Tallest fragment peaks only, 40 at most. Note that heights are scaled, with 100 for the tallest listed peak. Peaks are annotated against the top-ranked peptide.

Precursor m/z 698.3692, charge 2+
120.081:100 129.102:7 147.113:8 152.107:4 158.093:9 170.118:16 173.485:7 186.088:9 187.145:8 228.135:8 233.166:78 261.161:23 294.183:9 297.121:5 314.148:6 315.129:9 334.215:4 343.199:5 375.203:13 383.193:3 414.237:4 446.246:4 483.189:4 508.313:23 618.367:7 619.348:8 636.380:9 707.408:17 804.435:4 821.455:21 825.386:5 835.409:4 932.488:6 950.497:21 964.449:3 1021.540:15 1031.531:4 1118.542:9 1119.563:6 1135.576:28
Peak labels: imm. F (120.081); y1-18 (129.102); y1 (147.113); internal-NA-28 (158.093); internal-NA (186.088); internal-LN (228.135); a2 (233.166); b2 (261.161); y2 (294.183); internal-NAE-18 (297.121); internal-NAQ (314.148); internal-NAE (315.129); internal-QK[hydroxyisobutyryl] (343.199); b3 (375.203); internal-AQK[hydroxyisobutyryl] (414.237); b4 (446.246); y3 (508.313); y4-18 (618.367); y4-17 (619.348); y4 (636.380); y5 (707.408); y6-17 (804.435); y6 (821.455); y7-18 (932.488); y7 (950.497); y8 (1021.540); y9-17 (1118.542); y9 (1135.576)
Possible identities:
1. FLNAENAQK[hydroxyisobutyryl]FK (confidence 90%)
Calculated monoisotopic mass: 1394.7194 Da
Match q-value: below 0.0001
Protein match: Ran-specific GTPase-activating protein (Ranbp1, P34022)

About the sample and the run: Species: Mus musculus. Brain tissue lysed in 8 M urea, reduced, alkylated, trypsin digested; lactylpeptides enriched with pan anti-lactyllysine antibody beads; nanoLC (EASY-nLC 1000, 15 cm C18) on Q Exactive Plus, DDA top 12. The proteins were cleaved with trypsin. Fragmentation by HCD; spectra measured on Q Exactive Plus.